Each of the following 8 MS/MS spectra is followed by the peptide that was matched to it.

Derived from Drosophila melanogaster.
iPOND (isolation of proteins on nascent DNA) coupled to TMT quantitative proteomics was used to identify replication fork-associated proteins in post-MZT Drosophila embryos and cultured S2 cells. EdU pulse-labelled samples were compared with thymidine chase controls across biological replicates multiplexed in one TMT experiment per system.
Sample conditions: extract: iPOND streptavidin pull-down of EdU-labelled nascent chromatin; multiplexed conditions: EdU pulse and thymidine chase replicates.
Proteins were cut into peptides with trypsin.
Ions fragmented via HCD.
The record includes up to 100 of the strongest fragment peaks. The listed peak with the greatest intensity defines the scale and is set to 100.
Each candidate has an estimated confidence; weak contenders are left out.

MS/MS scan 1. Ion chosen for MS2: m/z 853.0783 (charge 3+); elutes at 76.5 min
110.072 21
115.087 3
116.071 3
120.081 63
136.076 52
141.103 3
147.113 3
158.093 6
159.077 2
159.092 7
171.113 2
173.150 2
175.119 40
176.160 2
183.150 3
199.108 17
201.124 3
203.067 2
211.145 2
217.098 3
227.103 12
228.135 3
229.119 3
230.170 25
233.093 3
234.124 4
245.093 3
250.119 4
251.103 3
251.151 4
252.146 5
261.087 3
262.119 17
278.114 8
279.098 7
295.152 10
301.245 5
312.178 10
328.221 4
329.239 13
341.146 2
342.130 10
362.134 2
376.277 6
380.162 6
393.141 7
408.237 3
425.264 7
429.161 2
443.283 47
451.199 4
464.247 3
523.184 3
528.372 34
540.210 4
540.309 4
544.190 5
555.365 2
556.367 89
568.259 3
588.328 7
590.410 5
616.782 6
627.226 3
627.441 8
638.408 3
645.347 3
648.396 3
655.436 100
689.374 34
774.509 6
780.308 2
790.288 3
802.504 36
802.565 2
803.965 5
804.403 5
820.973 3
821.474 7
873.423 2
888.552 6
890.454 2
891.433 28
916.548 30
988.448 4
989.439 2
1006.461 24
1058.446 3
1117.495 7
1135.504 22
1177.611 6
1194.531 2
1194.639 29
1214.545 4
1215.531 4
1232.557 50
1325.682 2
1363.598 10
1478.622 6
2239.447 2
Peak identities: b_4 = 655.436 | b_3 = 556.367 | imm. F = 120.081 | imm. Y = 136.076 | y_10 = 1232.557 | b_2 = 443.283 | y_1 = 175.119 | b_5 = 802.504 | a_3 = 528.372 | y_5 = 689.374 | b_6 = 916.548 | b_8 = 1194.639 | y_7 = 891.433 | cleaved tag = 230.170 | y_8 = 1006.461 | y_9 = 1135.504 | imm. H = 110.072 | internal FN = 262.119 | internal PE-CO = 199.108 | b_1 = 329.239 | internal PE = 227.103 | y_2-NH3 = 295.152 | y_2 = 312.178 | y_11 = 1363.598 | internal PED = 342.130 | internal NY = 278.114 | a_4 = 627.441 | y_9-H2O = 1117.495 | y_4 = 588.328 | y_3 = 425.264 | internal NYD = 393.141 | internal YD = 279.098 | y_10 2+ = 616.782 | a_5 = 774.509 | b_8-NH3 = 1177.611 | y_12 = 1478.622 | y_1-NH3 = 158.093 | a_6 = 888.552 | y_6 = 804.403 | a_1 = 301.245 | internal PEDSD = 544.190 | internal NY-CO = 250.119 | internal FN-CO = 234.124 | y_10-NH3 = 1215.531 | y_10-H2O = 1214.545 | y_8-H2O = 988.448 | internal LH = 251.151 | internal FNYD = 540.210 | y_3-NH3 = 408.237 | y_9 2+ = 568.259 | internal YD-CO = 251.103 | b_4-NH3 = 638.408 | internal NI = 228.135 | b_9 = 1325.682 | y_7-H2O = 873.423 | y_8-NH3 = 989.439 | internal DS = 203.067 | internal PEDS = 429.161
Top candidate: [+229.1629]-VNIVFNYDMPEDSDTYLHR (confidence 99%)

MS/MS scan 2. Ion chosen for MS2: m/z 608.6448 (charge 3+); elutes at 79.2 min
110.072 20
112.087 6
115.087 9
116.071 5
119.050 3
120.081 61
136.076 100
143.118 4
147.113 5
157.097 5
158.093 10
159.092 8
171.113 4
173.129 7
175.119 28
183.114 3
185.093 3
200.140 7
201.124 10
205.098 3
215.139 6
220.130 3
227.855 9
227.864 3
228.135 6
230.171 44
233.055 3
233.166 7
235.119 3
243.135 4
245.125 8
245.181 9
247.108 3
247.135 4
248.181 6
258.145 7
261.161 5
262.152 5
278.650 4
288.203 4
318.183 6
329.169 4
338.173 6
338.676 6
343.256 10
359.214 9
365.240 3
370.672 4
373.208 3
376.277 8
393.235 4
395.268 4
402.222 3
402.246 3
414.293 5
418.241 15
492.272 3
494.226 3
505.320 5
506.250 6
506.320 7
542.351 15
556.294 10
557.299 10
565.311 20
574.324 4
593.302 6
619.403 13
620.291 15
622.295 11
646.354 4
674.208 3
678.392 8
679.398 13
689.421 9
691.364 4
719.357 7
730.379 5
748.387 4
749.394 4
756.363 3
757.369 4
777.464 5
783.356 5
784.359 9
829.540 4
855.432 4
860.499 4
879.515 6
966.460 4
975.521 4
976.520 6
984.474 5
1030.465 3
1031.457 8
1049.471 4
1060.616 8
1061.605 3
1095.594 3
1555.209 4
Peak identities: imm. Y = 136.076 | imm. F = 120.081 | cleaved tag = 230.171 | y_1 = 175.119 | y_5 = 565.311 | b_3 = 620.291 | y_4 = 418.241 | b_3-CH4SO = 556.294 | y_1-NH3 = 158.093 | b_1 = 359.214 | y_2-NH3 = 245.125 | y_6 = 678.392 | b_4-CH4SO = 719.357 | b_2 = 506.250 | imm. R-NH3 = 112.087 | internal LFG = 318.183 | b_4 = 783.356 | y_7 = 777.464 | y_2 = 262.152 | y_8-H2O = 860.499
Top candidate: [+229.1629]-EM[+15.9949]NYYTVLFGVSR (confidence 99%)

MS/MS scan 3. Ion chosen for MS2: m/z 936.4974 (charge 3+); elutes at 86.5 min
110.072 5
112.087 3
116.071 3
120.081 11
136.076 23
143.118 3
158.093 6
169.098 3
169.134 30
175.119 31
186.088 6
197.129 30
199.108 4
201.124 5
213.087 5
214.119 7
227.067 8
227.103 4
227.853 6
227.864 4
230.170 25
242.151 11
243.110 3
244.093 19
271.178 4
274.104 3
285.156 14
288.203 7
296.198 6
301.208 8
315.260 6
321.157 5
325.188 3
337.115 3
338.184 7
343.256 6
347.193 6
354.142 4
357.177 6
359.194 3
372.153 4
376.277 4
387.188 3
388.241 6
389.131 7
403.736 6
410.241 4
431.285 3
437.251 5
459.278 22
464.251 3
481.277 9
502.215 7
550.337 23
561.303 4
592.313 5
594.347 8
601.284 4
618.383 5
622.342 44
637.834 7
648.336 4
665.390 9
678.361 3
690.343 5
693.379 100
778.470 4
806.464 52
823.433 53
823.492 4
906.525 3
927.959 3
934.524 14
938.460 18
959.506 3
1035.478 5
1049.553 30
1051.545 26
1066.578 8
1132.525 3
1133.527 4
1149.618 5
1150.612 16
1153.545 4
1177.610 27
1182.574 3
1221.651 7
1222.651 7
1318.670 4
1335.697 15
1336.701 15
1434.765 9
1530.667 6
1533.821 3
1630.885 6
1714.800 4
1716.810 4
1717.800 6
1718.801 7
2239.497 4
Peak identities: b_5 = 693.379 | y_7 = 823.433 | b_6 = 806.464 | b_4 = 622.342 | y_1 = 175.119 | b_8 = 1049.553 | internal PV-CO = 169.134 | internal PV = 197.129 | b_9 = 1177.610 | y_9 = 1051.545 | cleaved tag = 230.170 | y_4 = 550.337 | imm. Y = 136.076 | b_3 = 459.278 | internal QD = 244.093 | y_8 = 938.460 | y_10 = 1150.612 | y_12 M+1 = 1336.701 | y_12 = 1335.697 | b_7 = 934.524 | internal VNA = 285.156 | internal LQ = 242.151 | y_13 = 1434.765 | internal PVVNA = 481.277 | b_1 = 301.208 | a_4 = 594.347 | internal VN = 214.119 | internal DGTD = 389.131 | y_11 M+1 = 1222.651 | y_11 = 1221.651 | y_2 = 338.184 | internal NA = 186.088 | y_15 = 1630.885 | internal PVV = 296.198 | b_2 = 388.241 | y_1-NH3 = 158.093 | internal LQD = 357.177 | a_9 = 1149.618 | y_3 = 437.251 | y_2-NH3 = 321.157 | a_6 = 778.470 | y_12-NH3 = 1318.670 | y_5-NH3 = 648.336 | internal PVVN = 410.241 | internal QDQ = 372.153 | internal QPV = 325.188 | internal DGT = 274.104 | a_7 = 906.525 | a_3 = 431.285 | y_14 = 1533.821 | internal IDGT = 387.188 | imm. R-NH3 = 112.087
Top candidate: [+229.1629]-ASAYALQDQPVVNAVIDGTDIVYR (confidence 99%)

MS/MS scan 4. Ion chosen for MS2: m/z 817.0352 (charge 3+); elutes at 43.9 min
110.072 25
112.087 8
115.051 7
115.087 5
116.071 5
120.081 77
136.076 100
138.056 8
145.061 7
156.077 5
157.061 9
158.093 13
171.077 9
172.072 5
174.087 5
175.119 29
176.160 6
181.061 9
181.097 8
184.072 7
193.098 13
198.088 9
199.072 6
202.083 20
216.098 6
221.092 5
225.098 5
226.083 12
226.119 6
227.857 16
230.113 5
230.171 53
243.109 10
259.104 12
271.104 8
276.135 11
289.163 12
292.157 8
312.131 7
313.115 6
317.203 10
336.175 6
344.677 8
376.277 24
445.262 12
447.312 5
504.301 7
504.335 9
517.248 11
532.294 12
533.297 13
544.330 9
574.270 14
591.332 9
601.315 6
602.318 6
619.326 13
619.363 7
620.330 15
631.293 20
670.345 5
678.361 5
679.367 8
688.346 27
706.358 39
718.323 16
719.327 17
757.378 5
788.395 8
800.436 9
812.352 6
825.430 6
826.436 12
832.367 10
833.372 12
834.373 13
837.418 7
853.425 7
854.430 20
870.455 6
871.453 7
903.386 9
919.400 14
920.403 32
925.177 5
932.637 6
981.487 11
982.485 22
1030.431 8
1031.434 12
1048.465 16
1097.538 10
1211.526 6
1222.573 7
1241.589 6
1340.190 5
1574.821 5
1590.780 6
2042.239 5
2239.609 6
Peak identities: imm. Y = 136.076 | imm. F = 120.081 | cleaved tag = 230.171 | b_5 = 706.358 | y_1 = 175.119 | b_5-H2O = 688.346 | y_9 = 631.293 | internal SGG = 202.083 | y_10 = 718.323 | y_8 = 574.270 | y_12 = 919.400 | b_4 = 619.326 | y_1-NH3 = 158.093 | b_3 = 532.294 | internal NSG = 259.104 | y_3 = 289.163 | b_2 = 445.262 | b_7 = 981.487 | y_7 = 517.248 | b_1 = 317.203 | y_11 = 832.367 | a_4 = 591.332 | imm. R-NH3 = 112.087 | y_13-NH3 = 1030.431 | b_6 = 853.425 | a_3 = 504.301 | internal SGG-H2O = 184.072 | a_6 = 825.430 | b_4-H2O = 601.315 | a_5 = 678.361 | internal GGG = 172.072
Top candidate: [+229.1629]-SQSSSFQNSGYQSNSGGGGGGGGR (confidence 99%)

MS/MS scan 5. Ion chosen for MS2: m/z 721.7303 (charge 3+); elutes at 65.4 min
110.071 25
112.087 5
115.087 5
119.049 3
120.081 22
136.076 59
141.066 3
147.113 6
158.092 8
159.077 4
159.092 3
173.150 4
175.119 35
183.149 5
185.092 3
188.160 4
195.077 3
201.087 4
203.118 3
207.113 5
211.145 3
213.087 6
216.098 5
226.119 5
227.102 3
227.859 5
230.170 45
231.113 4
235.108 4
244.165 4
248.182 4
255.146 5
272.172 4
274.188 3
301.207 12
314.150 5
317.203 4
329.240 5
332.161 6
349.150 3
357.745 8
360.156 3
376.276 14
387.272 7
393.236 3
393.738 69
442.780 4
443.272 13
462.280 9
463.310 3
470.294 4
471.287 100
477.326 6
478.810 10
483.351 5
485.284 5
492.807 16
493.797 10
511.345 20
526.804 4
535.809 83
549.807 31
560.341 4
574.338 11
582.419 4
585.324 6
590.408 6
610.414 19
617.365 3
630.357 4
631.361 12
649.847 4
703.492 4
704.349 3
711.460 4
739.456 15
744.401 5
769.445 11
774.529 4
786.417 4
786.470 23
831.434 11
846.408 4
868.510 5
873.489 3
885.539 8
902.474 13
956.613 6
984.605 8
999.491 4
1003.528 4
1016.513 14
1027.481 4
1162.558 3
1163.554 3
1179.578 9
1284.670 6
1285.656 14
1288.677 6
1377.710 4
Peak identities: b_5 2+ = 393.738 | imm. Y = 136.076 | cleaved tag = 230.170 | y_1 = 175.119 | b_5 = 786.470 | b_7 2+ = 492.807 | y_9 = 1016.513 | y_8 = 902.474 | b_6 2+ = 443.272 | b_9 2+ = 631.361 | y_7 = 831.434 | b_8 2+ = 574.338 | b_5-NH3 = 769.445 | y_10 = 1179.578 | y_1-NH3 = 158.092 | b_6 = 885.539 | b_7 = 984.605 | y_3 = 387.272 | a_7 = 956.613 | b_6-NH3 = 868.510 | y_6 = 744.401 | imm. R-NH3 = 112.087 | y_12 = 1377.710 | y_5 = 630.357 | b_2 2+ = 244.165 | y_9-NH3 = 999.491 | b_2-NH3 = 470.294 | y_2 = 274.188 | y_10-NH3 M+1 = 1163.554 | y_10-NH3 = 1162.558 | internal YNA = 349.150
Top candidate: [+229.1629]-TRIADVVYNASNNELVR (confidence 99%)

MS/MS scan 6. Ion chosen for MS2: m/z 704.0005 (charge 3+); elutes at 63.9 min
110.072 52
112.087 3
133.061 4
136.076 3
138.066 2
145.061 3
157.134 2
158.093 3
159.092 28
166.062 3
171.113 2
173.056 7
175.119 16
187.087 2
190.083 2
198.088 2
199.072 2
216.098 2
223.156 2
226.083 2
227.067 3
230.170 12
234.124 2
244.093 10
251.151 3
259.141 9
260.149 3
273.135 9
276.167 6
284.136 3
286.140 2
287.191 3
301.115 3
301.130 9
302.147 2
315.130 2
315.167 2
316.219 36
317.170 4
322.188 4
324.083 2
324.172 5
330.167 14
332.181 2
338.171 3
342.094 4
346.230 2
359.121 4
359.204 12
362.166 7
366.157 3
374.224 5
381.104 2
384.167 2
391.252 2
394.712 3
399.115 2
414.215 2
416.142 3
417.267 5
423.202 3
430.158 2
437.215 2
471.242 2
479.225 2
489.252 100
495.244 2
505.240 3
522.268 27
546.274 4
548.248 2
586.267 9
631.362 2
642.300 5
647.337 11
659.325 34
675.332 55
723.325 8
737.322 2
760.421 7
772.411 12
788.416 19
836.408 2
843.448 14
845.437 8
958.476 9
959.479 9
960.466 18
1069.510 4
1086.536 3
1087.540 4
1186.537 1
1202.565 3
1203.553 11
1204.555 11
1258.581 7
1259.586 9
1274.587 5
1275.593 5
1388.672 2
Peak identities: b_3 = 489.252 | b_4 = 675.332 | imm. H = 110.072 | y_5-CH4SO = 659.325 | imm. W = 159.092 | y_4-CH4SO = 522.268 | b_5 = 788.416 | b_7 = 960.466 | y_1 = 175.119 | y_7-CH4SO = 843.448 | y_5-CH4SO 2+ = 330.167 | y_3-CH4SO = 359.204 | y_6-CH4SO = 772.411 | cleaved tag = 230.170 | a_4 = 647.337 | b_9 M+1 = 1204.555 | b_9 = 1203.553 | internal DQ = 244.093 | y_4 = 586.267 | internal HY = 301.130 | internal HY-CO = 273.135 | y_8-CH4SO M+1 = 959.479 | y_11-CH4SO M+1 = 1259.586 | y_8-CH4SO = 958.476 | y_2-NH3 = 259.141 | y_5 = 723.325 | b_6 = 845.437 | internal GD = 173.056 | y_5 2+ = 362.166 | a_5 = 760.421 | y_11-CH4SO = 1258.581 | y_2 = 276.167 | b_10 M+1 = 1275.593 | b_10 = 1274.587 | b_2 = 374.224 | internal AIH = 322.188 | y_9-CH4SO M+1 = 1087.540 | internal DQD = 359.121 | y_3 = 423.202 | y_9-CH4SO = 1086.536 | y_1-NH3 = 158.093 | internal GD-CO = 145.061 | b_1 = 287.191 | internal GDQD = 416.142 | imm. Y = 136.076 | imm. R-NH3 = 112.087 | internal GDQ = 301.115 | internal IH = 251.151 | y_6 = 836.408 | internal QDA = 315.130 | b_3-H2O = 471.242 | internal DQDA = 430.158 | a_2 = 346.230 | internal LG = 171.113 | internal IHY = 414.215 | internal LGD = 286.140 | internal DQ-CO = 216.098 | internal IH-CO = 223.156 | internal DAIH = 437.215
Top candidate: [+229.1629]-GSDWLGDQDAIHYM[+15.9949]TR (confidence 99%)

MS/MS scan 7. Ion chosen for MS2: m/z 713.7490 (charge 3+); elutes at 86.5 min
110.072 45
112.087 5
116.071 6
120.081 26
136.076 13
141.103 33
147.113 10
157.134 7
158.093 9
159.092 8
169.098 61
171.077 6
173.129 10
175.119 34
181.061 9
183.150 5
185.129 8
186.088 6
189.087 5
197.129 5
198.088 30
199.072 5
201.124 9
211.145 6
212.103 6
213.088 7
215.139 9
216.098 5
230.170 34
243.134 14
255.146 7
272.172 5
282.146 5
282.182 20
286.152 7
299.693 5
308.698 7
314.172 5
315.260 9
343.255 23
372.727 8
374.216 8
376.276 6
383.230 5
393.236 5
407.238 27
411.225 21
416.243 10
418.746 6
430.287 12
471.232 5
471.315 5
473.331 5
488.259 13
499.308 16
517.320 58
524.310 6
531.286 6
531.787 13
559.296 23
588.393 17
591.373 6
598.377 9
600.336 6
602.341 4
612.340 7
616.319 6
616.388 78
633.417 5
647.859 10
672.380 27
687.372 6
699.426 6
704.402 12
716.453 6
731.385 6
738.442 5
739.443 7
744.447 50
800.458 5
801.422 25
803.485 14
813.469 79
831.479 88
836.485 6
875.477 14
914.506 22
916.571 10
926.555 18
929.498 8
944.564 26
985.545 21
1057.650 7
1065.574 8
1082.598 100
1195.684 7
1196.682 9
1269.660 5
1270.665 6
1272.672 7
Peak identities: y_10 = 1082.598 | b_6 = 831.479 | b_6-H2O = 813.469 | b_4 = 616.388 | internal PA = 169.098 | b_3 = 517.320 | b_5 = 744.447 | y_1 = 175.119 | cleaved tag = 230.170 | internal PA-CO = 141.103 | internal QS-H2O = 198.088 | y_6 = 672.380 | b_7 = 944.564 | y_7 = 801.422 | b_1 = 343.255 | y_5 = 559.296 | y_8 = 914.506 | internal PALE = 411.225 | y_9 = 985.545 | internal IPA = 282.182 | b_7-H2O = 926.555 | a_4 = 588.393 | b_3-H2O = 499.308 | a_6 = 803.485 | internal LE = 243.134 | y_4 = 488.259 | b_2 = 430.287 | internal SI-CO = 173.129 | a_7 = 916.571 | internal SI = 201.124 | b_4-H2O = 598.377 | a_1 = 315.260 | y_11 M+1 = 1196.682 | y_1-NH3 = 158.093 | internal LE-CO = 215.139 | internal AL = 185.129 | y_10-NH3 = 1065.574 | y_3 = 374.216 | b_8 = 1057.650 | y_11 = 1195.684 | y_2-NH3 = 286.152 | internal AL-CO = 157.134 | internal PALEL = 524.310 | internal IP = 211.145 | a_5 = 716.453 | internal AN = 186.088 | internal QS = 216.098 | internal IP-CO = 183.150 | y_4-NH3 = 471.232 | imm. R-NH3 = 112.087 | internal ALE = 314.172
Top candidate: [+229.1629]-ISSVQSIIPALELANAQR (confidence 99%)

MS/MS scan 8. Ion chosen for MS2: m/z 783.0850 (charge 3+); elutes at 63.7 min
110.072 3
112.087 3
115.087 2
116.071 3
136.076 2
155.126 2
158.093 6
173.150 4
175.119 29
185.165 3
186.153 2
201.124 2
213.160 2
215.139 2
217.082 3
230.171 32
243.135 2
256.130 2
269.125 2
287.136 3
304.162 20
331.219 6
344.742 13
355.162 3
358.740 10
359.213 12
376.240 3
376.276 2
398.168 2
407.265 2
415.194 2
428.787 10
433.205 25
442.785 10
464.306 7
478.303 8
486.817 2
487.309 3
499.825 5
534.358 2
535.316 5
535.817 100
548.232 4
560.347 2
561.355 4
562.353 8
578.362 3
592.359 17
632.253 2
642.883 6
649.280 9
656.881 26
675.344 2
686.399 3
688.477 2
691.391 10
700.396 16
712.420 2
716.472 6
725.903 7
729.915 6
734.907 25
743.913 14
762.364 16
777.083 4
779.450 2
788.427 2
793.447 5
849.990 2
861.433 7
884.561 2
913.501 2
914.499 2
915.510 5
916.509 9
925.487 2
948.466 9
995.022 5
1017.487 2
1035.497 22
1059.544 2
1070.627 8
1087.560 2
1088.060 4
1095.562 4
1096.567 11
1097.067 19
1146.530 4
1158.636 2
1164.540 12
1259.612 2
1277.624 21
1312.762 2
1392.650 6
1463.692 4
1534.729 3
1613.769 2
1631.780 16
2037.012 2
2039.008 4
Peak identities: b_6 2+ = 535.817 | cleaved tag = 230.171 | y_1 = 175.119 | b_8 2+ = 656.881 | y_3 = 433.205 | b_10-H2O 2+ = 734.907 | y_9 = 1035.497 | y_11 = 1277.624 | y_2 = 304.162 | b_7 2+ = 592.359 | y_15 = 1631.780 | b_9 2+ = 700.396 | y_6 = 762.364 | b_10 2+ = 743.913 | b_1 = 359.213 | y_10 = 1164.540 | b_4 2+ = 442.785 | b_2 2+ = 358.740 | b_9-H2O 2+ = 691.391 | y_8 = 948.466 | y_5 = 649.280 | b_5 2+ = 478.303 | b_6 = 1070.627 | y_7 = 861.433 | a_1 = 331.219 | y_12 = 1392.650 | b_2 = 716.472 | y_1-NH3 = 158.093 | b_11 2+ = 793.447 | y_16 2+ = 995.022 | y_4 = 548.232 | parent-H2O 3+ = 777.083 | y_13 = 1463.692 | y_10-H2O = 1146.530 | internal ES = 217.082 | internal PAAD = 355.162 | internal VL-CO = 185.165 | y_2-NH3 = 287.136 | y_14 = 1534.729 | imm. R-NH3 = 112.087 | a_2 = 688.477 | internal VL = 213.160 | b_3 2+ = 407.265 | internal LT = 215.139 | b_8 = 1312.762 | y_9-H2O = 1017.487 | internal LE = 243.135 | y_3-H2O = 415.194 | y_11-H2O = 1259.612 | y_5-NH3 = 632.253 | y_15-H2O = 1613.769 | b_4 = 884.561 | b_12 2+ = 849.990
Top candidate: [+229.1629]-EK[+229.1629]PAADLESSVLTDEER (confidence 99%)